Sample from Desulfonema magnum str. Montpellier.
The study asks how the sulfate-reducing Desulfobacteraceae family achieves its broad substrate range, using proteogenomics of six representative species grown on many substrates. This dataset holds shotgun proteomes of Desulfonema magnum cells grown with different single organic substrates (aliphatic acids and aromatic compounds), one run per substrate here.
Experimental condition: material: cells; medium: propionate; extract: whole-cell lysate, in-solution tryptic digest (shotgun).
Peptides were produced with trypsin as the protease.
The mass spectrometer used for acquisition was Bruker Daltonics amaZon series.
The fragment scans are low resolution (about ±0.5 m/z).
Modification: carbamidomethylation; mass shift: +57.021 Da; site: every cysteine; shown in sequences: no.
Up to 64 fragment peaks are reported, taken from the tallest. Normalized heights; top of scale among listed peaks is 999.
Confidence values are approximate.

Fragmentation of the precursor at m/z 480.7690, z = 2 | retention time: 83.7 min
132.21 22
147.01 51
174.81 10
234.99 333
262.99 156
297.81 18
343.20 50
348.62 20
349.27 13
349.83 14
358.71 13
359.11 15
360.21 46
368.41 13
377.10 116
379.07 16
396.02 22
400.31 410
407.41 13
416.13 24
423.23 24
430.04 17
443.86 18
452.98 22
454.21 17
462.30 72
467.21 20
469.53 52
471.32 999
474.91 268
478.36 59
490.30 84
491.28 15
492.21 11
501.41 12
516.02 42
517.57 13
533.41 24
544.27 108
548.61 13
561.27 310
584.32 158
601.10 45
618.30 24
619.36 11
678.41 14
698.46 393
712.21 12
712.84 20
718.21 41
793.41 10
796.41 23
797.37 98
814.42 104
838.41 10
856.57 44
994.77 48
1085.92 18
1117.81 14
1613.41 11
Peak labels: 471.32 -> y5; 400.31 -> y4; 698.46 -> y7; 234.99 -> a2; 561.27 -> b5; 584.32 -> y6; 262.99 -> b2; 377.10 -> b3; 544.27 -> b5-17; 814.42 -> b8; 797.37 -> b8-17; 490.30 -> b4; 462.30 -> a4; 147.01 -> y1; 343.20 -> y3; 360.21 -> b3-17; 533.41 -> a5; 423.23 -> y8(2+); 618.30 -> b6; 796.41 -> b8-18; 359.11 -> b3-18; 491.28 -> b4 13C; 619.36 -> b6 13C
Suggested sequence: DFNLAGPVK
Conf.: confident, 99%
Close rivals: none in contention
Theoretical neutral mass: 959.5076 Da | Error: +16.4 ppm | Explained intensity: 78% | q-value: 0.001 | From protein: sulfate adenylyltransferase (sat, A0A975BU56) | Residues: 168-176 | Neutral mass: 959.523 Da | Residues whose order the peaks leave open: P7-V8